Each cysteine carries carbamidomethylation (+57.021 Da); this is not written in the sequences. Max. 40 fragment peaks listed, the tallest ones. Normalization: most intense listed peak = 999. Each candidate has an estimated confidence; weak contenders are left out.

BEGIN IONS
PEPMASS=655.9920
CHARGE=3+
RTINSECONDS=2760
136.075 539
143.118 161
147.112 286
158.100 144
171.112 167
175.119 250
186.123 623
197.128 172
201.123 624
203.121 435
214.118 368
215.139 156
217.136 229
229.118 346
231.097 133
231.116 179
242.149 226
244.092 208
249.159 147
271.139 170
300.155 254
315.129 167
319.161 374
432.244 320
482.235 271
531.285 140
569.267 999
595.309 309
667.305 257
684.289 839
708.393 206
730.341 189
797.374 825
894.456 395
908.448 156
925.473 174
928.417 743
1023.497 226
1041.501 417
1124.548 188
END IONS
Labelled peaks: {"y_1 +R": 175.119, "y_4 +GYS": 482.235, "y_5 +S": 569.267, "y_6 +D": 684.289, "y_7 +L": 797.374, "y_8 +M": 928.417, "y_9 +L": 1041.501, "b_2 +NV": 214.118, "b_3 +G": 271.139, "b_9": 925.473, "y_9-H2O": 1023.497, "b_7-NH3": 667.305, "b_9-NH3": 908.448, "a_2": 186.123, "int LD-CO": 201.123, "int LD": 229.118, "int LQ": 242.149, "int NE": 244.092, "int NEA": 315.129, "Y immonium": 136.075}
Candidates, best first:
  NVGVNEALQLMLDSGYSR (0.99)
Chemical formula: C83H136N24O29S
Monoisotopic mass: 1964.9626 Da
Precursor mass error: -4.3 ppm
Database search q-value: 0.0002
Measured neutral mass: 1964.954 Da

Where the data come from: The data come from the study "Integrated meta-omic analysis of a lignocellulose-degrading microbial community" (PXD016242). Conditions of this sample: organism: SEM1b microbial consortium (Ruminiclostridium thermocellum, Coprothermobacter proteolyticus, Methanothermobacter thermautotrophicus and others); material: cells from culture; medium: spruce cellulose medium; time: 18 h. The digestion used trypsin. The measurements used Q Exactive as the mass spectrometer and HCD for fragmentation.